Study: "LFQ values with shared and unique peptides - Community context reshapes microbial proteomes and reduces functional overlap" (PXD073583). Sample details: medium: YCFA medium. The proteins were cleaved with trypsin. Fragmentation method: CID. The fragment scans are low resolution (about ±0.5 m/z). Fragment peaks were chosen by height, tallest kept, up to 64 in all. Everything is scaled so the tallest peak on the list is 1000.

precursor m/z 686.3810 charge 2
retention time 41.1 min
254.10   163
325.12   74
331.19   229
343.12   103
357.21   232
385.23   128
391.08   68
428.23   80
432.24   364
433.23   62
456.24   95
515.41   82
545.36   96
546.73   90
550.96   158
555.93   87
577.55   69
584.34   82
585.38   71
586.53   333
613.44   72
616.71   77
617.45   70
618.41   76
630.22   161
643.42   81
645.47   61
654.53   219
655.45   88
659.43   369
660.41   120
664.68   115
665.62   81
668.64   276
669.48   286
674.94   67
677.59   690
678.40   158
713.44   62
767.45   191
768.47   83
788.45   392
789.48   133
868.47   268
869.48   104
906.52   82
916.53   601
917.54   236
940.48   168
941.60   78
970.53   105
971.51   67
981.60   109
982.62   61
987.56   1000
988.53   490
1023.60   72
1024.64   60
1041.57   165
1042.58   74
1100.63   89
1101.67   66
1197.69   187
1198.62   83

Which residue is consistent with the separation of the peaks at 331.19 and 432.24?
The gap comes to 101.05. The residue that fits is threonine (T), residue mass 101.05.

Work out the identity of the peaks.
- 331.19: y3
- 432.24: y4
- 545.36: y5
- 659.43: y6
- 788.45: y7
- 916.53: y8
- 987.56: y9
- 1100.63: y10
- 550.96: y10(2+)
- 586.53: y11(2+)
- 385.23: b4
- 456.24: b5
- 584.34: b6
- 713.44: b7
- 940.48: b9
- 1041.57: b10
- 1197.69: b12
- 970.53: y9-NH3
- 254.10: b3-H2O
- 1023.60: b10-H2O
- 357.21: a4
- 428.23: a5
- 677.59: precursor-H2O(2+)
- 433.23: y4+i
- 660.41: y6+i
- 789.48: y7+i
- 917.54: y8+i
- 941.60: b9+i
- 971.51: y9-NH3+i
- 988.53: y9+i
- 1042.58: b10+i
- 1101.67: y10+i
- 1198.62: b12+i

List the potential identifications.
1. LSAIAQENLTGVR (almost certain, 99%)

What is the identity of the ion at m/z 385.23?
At m/z 385.23 the ion is b4, which denotes the first 4 residues (LSAI), charge 1+.

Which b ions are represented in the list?
b4, b5, b6, b7, b9, b10 and b12.

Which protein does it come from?
ATP-binding cassette, subfamily B (SAMN02745229_04104, A0A1M6GK91, Butyrivibrio fibrisolvens), residues 217 to 229.